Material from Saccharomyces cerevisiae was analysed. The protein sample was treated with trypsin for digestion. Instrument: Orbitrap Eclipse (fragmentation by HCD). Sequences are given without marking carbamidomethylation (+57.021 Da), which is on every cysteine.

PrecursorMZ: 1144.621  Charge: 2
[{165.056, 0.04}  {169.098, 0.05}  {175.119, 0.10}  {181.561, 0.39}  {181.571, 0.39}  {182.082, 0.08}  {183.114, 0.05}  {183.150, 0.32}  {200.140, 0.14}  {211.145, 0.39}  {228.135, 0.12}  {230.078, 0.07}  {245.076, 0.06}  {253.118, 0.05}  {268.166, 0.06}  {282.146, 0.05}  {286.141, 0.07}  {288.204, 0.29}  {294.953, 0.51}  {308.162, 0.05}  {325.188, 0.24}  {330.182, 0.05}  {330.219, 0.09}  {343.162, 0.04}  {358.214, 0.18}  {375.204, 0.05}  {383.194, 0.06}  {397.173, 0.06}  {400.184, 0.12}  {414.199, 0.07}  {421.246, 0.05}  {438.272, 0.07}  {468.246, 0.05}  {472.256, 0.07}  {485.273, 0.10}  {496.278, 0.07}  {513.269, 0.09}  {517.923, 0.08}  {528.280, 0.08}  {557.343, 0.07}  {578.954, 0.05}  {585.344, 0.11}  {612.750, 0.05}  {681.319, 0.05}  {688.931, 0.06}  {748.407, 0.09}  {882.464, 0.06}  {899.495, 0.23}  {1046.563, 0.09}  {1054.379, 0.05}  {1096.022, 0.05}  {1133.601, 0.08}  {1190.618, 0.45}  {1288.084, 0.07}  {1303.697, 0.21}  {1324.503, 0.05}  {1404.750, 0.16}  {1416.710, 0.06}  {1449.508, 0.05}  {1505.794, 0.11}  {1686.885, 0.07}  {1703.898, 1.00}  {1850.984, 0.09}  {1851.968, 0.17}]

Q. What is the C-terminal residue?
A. Arginine, R.

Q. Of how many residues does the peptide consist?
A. Residue count: 20.

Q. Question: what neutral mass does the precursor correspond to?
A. Applying (m/z − 1.00728) × 2 yields 2287.227 Da.

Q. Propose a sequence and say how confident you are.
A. NLPLFPTTTIGSFPQTK(ac)DIR (secure, 99%)

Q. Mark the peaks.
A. 175.12 y1; 288.20 y2; 899.50 y7; 1046.56 y8; 1133.60 y9; 1190.62 y10; 1303.70 y11; 1404.75 y12; 1505.79 y13; 1703.90 y15; 1850.98 y16; 228.14 b2; 325.19 b3; 438.27 b4; 585.34 b5; 882.46 y7-NH3; 1686.89 y15-NH3; 308.16 b3-NH3; 421.25 b4-NH3; 200.14 a2; 557.34 a5; 183.15 int. LP-CO; 211.15 int. LP; 286.14 int. K(ac)D; 358.21 int. PLF

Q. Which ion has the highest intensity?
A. At m/z 1703.898: y15, corresponding to the last 15 residues (PTTTIGSFPQTKDIR), charge 1+.

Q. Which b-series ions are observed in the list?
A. b2, b3, b4 and b5.